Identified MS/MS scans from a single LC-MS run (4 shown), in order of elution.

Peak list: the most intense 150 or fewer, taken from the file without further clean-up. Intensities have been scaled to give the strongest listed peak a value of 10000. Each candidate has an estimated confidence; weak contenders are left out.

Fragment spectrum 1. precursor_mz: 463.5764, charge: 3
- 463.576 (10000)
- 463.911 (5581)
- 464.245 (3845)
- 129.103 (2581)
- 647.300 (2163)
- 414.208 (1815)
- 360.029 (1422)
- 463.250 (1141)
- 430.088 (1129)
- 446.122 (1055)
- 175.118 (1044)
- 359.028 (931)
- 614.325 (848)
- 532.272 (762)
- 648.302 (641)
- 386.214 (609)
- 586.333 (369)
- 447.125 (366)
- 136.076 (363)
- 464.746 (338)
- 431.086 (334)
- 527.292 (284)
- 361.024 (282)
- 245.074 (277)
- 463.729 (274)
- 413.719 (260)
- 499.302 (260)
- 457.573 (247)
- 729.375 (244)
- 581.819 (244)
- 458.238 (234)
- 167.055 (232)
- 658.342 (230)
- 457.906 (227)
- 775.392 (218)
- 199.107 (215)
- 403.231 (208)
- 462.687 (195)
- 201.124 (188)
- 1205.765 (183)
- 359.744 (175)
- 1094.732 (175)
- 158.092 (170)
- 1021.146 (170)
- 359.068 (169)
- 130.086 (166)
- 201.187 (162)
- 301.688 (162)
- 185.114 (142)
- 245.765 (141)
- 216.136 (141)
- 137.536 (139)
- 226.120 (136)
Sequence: RAGELSKDEVER (secure, 99%)
Mods: none | Molecular formula: C56H97N19O22 | Precursor error: +1.3 ppm | Bonds covered: 7 of 11
Peak labels:
ion	m/z
y1	175.118
y3	403.231
y4	532.272
y5	647.300
y6	775.392
b4	414.208
b5	527.292
b6	614.325
y1-NH3	158.092
a4	386.214
a6	586.333
parent-H2O^3	457.573
parent^3	463.576
parent-H2O^3 M+1	457.906
parent-H2O^3 M+2	458.238
parent^3 M+1	463.911
parent^3 M+2	464.245
y5 M+1	648.302

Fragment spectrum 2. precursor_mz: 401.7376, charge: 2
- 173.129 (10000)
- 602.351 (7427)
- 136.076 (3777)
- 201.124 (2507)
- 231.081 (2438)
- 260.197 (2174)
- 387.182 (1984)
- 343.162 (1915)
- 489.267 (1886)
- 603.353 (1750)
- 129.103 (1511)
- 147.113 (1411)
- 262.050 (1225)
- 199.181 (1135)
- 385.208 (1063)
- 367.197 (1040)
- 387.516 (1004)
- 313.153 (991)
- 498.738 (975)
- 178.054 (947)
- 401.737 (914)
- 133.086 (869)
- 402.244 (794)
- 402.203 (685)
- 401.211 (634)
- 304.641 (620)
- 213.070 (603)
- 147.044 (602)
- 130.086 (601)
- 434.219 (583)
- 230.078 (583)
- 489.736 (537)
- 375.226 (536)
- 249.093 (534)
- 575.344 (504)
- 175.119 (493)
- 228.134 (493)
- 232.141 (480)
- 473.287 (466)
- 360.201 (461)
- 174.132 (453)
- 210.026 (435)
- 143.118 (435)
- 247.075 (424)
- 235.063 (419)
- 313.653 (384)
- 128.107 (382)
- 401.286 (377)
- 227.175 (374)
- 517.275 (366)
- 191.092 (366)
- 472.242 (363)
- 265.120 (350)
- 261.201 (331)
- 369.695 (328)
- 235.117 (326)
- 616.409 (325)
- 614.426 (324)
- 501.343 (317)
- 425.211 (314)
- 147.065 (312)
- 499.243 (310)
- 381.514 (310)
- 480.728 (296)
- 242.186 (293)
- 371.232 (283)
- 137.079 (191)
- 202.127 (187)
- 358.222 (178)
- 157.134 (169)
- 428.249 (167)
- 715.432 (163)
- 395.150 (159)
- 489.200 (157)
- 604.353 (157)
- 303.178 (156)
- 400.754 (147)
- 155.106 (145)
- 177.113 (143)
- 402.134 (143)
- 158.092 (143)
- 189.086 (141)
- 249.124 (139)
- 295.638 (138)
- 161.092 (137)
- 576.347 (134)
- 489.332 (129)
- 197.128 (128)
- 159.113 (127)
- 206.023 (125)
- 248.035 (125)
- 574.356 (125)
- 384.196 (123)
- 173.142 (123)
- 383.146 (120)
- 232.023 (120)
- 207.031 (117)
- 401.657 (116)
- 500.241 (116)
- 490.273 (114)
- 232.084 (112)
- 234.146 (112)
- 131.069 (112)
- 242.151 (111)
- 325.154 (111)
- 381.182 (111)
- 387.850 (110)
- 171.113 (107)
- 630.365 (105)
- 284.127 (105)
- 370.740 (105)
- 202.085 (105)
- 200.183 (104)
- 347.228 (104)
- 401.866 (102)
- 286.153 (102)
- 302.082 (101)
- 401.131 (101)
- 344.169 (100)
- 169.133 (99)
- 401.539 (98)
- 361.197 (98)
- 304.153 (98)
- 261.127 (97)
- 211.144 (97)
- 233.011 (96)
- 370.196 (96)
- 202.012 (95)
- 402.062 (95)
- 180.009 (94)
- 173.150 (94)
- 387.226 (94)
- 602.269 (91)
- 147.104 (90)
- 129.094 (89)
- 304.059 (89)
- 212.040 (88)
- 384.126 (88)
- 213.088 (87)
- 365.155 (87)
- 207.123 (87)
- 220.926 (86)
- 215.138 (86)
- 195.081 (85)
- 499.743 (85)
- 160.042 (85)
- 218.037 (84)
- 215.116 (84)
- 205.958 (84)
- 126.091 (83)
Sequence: SLINDLK (secure, 98%)
Mods: none | Molecular formula: C35H63N9O12 | Precursor error: +1.3 ppm | Bonds covered: 6 of 6
Peak labels:
ion	m/z
y1	147.113
y2	260.197
y3	375.226
y4	489.267
y5	602.351
y6	715.432
y6^2	358.222
b2	201.124
b4	428.249
y1-H2O	129.103
y1-NH3	130.086
y2-H2O	242.186
y4-NH3	472.242
a2	173.129
parent^2	401.737
int. LI-CO	199.181
int. LI	227.175
int. IN	228.134
int. ND	230.078
int. IND	343.162
a2 M+1	174.132
int. LI-CO M+1	200.183
b2 M+1	202.127
y2 M+1	261.201
int. IND M+1	344.169
y4 M+1	490.273
y5 M+1	603.353
y5 M+2	604.353

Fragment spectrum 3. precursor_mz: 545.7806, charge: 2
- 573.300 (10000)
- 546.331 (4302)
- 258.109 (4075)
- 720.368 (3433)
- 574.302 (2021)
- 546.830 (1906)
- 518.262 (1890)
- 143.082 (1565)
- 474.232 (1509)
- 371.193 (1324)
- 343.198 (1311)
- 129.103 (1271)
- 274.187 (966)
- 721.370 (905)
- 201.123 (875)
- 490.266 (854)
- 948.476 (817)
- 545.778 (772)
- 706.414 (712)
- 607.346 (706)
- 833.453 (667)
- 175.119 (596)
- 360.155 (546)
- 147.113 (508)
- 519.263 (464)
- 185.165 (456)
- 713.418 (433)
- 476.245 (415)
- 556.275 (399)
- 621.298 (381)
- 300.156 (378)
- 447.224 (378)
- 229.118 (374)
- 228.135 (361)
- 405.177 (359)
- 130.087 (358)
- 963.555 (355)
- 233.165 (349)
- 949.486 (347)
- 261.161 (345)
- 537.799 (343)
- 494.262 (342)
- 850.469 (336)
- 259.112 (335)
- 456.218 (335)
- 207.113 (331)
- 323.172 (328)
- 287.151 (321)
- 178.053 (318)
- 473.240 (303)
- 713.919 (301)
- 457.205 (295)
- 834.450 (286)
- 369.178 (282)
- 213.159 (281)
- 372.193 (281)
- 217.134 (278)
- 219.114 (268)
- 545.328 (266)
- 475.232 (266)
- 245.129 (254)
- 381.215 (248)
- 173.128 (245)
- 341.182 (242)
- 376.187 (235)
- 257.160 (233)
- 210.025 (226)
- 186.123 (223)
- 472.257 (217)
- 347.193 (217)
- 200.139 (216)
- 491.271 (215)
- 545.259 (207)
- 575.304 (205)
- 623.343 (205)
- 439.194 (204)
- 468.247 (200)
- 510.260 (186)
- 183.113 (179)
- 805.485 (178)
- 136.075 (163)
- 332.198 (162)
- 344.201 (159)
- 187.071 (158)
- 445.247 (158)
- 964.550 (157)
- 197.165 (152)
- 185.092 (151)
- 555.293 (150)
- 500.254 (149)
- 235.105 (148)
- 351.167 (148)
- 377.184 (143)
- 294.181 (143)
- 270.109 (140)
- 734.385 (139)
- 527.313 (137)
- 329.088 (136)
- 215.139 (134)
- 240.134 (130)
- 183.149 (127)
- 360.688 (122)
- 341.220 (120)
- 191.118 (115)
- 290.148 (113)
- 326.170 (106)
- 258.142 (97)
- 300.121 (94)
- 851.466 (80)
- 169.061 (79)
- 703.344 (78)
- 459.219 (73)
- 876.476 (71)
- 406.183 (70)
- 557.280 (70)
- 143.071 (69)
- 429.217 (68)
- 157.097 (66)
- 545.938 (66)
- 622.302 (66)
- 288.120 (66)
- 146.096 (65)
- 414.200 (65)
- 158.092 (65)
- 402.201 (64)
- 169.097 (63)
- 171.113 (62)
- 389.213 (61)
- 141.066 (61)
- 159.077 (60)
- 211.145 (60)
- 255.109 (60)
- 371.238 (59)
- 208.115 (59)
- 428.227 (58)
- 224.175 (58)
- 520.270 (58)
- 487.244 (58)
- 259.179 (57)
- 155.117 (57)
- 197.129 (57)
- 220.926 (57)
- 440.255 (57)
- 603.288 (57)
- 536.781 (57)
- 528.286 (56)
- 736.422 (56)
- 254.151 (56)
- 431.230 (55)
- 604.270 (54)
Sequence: AADLFPSDRV (secure, 99%)
Mods: none | Molecular formula: C48H75N13O16 | Precursor error: +1.1 ppm | Bonds covered: 9 of 9
Peak labels:
ion	m/z
y2	274.187
y3	389.213
y4	476.245
y5	573.300
y5^2	287.151
y6	720.368
y6^2	360.688
y7	833.453
y8	948.476
y9^2	510.260
b2	143.082
b3	258.109
b4	371.193
b5	518.262
b9^2	487.244
y2-NH3	257.160
y4-NH3	459.219
y5-H2O	555.293
y5-NH3	556.275
y6-NH3	703.344
b5-H2O	500.254
a4	343.198
a5	490.266
parent^2	545.778
int. PS-CO	157.097
int. AD-CO	159.077
int. PS	185.092
int. AD	187.071
int. DL-CO	201.123
int. FP-CO	217.134
int. DL	229.118
int. LF-CO	233.165
int. FP	245.129
int. LF	261.161
int. PSD	300.121
int. ADL	300.156
int. DLF	376.187
int. LFPS	445.247
int. ADLF	447.224
int. PSDR	456.218
int. DLFP	473.240
b3 M+1	259.112
a4 M+1	344.201
b4 M+1	372.193
a5 M+1	491.271
b5 M+1	519.263
b5 M+2	520.270
y5-NH3 M+1	557.280
y5 M+1	574.302
y5 M+2	575.304
y6 M+1	721.370
y7 M+1	834.450
y8 M+1	949.486

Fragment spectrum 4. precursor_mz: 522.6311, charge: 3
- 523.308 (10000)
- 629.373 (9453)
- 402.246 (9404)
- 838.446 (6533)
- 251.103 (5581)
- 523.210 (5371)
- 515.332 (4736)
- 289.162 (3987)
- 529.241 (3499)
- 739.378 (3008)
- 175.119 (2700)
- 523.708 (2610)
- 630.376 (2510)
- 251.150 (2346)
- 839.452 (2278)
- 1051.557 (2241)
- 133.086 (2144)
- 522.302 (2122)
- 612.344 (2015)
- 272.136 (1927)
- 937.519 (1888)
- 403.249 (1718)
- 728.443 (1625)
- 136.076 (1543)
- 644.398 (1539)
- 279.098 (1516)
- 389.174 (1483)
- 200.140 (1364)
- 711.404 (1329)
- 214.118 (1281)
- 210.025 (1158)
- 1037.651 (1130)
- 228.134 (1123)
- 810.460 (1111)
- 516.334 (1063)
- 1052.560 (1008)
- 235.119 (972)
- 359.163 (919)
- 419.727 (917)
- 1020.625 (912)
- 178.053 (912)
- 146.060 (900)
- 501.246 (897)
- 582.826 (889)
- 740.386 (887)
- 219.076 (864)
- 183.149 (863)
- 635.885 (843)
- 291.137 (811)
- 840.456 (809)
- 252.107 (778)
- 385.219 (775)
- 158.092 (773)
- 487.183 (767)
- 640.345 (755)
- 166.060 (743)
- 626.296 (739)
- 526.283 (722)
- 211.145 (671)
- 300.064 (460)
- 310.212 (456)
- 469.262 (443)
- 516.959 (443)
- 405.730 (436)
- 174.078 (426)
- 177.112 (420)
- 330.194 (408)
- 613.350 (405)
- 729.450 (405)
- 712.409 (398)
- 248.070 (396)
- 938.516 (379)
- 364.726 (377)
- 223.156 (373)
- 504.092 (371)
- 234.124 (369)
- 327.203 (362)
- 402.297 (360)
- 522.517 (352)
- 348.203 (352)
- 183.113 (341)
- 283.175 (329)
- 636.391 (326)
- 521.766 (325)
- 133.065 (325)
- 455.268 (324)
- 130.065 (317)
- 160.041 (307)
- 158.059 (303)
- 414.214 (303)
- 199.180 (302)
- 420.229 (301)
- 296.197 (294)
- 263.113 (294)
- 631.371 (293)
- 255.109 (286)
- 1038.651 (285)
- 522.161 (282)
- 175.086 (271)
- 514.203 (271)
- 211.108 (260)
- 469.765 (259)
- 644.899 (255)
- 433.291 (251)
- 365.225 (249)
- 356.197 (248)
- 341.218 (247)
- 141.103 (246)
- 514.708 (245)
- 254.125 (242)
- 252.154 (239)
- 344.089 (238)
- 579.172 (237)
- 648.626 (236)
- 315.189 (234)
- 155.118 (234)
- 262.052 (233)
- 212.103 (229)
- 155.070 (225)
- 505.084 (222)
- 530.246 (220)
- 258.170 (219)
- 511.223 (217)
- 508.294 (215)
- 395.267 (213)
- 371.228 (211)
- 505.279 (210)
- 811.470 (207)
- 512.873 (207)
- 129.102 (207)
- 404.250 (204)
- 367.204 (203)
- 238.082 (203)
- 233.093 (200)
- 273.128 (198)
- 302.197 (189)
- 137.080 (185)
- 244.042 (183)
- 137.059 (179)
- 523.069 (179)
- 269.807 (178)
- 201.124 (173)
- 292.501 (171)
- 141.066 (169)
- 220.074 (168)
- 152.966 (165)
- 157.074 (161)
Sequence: DYLHPLVVNLLNR (secure, 99%)
Mods: none | Molecular formula: C72H116N20O19 | Precursor error: -0.7 ppm | Bonds covered: 10 of 12
Peak labels:
ion	m/z
y1	175.119
y2	289.162
y3	402.246
y4	515.332
y4^2	258.170
y5	629.373
y5^2	315.189
y6	728.443
y6^2	364.726
y9	1037.651
y11^2	644.398
b2	279.098
b4	529.241
b5	626.296
b6	739.378
b7	838.446
b7^2	419.727
b8	937.519
b8^2	469.262
b9	1051.557
b9^2	526.283
b10^2	582.826
y1-NH3	158.092
y2-NH3	272.136
y3-NH3	385.219
y5-NH3	612.344
y9-NH3	1020.625
y11-NH3^2	635.885
a2	251.103
a4	501.246
parent-NH3^3	516.959
int. PL-CO	183.149
int. NL-CO	200.140
int. PL	211.145
int. VN	214.118
int. LH-CO	223.156
int. NL	228.134
int. HP	235.119
int. LH	251.150
int. PLV	310.212
int. VNL	327.203
int. NLL	341.218
int. LHP	348.203
int. YLH	414.214
imm(Y)	136.076
imm(Y) M+1	137.080
a2 M+1	252.107
int. LH M+1	252.154
y6^2 M+1	365.225
y3 M+1	403.249
y3 M+2	404.250
b7^2 M+1	420.229
b8^2 M+1	469.765
y4 M+1	516.334
b4 M+1	530.246
y5-NH3 M+1	613.350
y5 M+1	630.376
y11-NH3^2 M+1	636.391
y11^2 M+1	644.899
y6 M+1	729.450
b6 M+1	740.386
b7 M+1	839.452
b7 M+2	840.456
b8 M+1	938.516
y9 M+1	1038.651
b9 M+1	1052.560

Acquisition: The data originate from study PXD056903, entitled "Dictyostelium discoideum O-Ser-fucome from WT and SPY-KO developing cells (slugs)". The sample was taken from Dictyostelium discoideum. Sample conditions: strain: AX3; genotype: wild type; treatment: immunoprecipitation with anti-O-Ser-fucose antibody; extract: anti-FOS immunoprecipitate. Proteins were digested with trypsin. Note that the data were acquired on Q Exactive Plus with HCD fragmentation.